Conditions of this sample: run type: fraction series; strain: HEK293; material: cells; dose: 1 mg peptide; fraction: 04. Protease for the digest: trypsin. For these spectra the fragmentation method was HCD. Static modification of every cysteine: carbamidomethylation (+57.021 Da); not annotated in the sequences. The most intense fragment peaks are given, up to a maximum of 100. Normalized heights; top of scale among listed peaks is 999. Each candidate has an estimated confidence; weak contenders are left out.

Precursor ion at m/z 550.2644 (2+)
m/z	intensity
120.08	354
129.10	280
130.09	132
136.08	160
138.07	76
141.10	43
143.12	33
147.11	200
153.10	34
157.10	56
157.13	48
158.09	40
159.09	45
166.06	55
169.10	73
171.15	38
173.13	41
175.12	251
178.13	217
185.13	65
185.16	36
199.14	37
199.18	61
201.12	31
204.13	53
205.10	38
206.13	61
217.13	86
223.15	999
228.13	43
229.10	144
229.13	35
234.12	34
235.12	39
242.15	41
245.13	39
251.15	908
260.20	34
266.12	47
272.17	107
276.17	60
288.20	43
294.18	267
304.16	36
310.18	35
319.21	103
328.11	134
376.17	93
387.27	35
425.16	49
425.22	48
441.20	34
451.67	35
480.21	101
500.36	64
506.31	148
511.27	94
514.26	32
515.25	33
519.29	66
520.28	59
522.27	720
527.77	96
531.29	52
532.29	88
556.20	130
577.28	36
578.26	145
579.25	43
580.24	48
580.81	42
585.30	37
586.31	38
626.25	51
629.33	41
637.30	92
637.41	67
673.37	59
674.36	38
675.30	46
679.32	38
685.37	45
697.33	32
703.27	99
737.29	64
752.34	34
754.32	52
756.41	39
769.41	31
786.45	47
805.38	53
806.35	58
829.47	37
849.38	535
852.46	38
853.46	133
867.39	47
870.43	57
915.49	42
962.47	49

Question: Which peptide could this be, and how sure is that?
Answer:
- HLPN[Deamidated]DPMFK (prob. 0.99)

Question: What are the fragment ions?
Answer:
120.08	F immonium
129.10	y1-H2O+
130.09	y1-NH3+
147.11	y1+
223.15	a2+
229.10	internal PM
251.15	b2+
276.17	y2-H2O+
294.18	y2+
328.11	internal PN[Deamidated]D
376.17	internal PMF
425.16	internal PN[Deamidated]DP
425.22	y3+
441.20	internal LPN[Deamidated]D
522.27	y4+
556.20	internal PN[Deamidated]DPM
578.26	b5+
637.30	y5+
703.27	internal PN[Deamidated]DPMF
806.35	b7+
849.38	y7+